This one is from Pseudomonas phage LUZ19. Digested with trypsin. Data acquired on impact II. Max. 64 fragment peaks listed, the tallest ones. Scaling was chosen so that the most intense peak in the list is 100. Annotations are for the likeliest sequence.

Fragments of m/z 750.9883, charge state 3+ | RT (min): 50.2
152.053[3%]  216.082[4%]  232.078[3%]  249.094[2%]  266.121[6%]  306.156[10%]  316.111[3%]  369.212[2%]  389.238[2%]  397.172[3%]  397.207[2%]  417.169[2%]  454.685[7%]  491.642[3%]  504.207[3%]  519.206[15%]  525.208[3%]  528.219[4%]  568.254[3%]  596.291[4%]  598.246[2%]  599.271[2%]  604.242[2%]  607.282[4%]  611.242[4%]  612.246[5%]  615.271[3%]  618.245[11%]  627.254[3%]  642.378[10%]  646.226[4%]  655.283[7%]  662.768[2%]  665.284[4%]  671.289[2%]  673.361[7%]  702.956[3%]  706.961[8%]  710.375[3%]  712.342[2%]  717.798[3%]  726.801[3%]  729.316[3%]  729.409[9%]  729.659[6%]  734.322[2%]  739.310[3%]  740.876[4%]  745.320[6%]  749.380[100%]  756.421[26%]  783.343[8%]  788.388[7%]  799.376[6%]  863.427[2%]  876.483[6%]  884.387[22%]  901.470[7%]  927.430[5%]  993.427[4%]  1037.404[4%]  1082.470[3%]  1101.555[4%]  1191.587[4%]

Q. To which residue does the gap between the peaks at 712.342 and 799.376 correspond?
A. Delta = 87.034; match: serine (S) (residue mass 87.032).

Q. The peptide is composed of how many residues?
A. Length: 17 residues.

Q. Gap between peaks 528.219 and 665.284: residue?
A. The gap is 137.065, which matches histidine (H), residue mass 137.059.

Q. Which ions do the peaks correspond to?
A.
  712.342 y5+
  799.376 y6+ +S
  927.430 y7+ +Q
  993.427 y15++
  266.121 b2+ +HQ
  528.219 b4+ +FD
  665.284 b5+ +H
  397.172 b6++ +Q
  454.685 b7++ +D
  1037.404 b8+ +E
  519.206 b8++
  612.246 b9++ +W
  662.768 b10++ +T
  726.801 b11++ +Q
  599.271 y9-NH3++
  717.798 b11-H2O++
  729.659 prec-CH4SO+++
  745.320 prec-NH3+++

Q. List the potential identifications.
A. HQFDHQDEWTQSFDM(ox)RK
Match probability: 99%

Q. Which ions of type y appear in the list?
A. y5, y6, y7 and y15.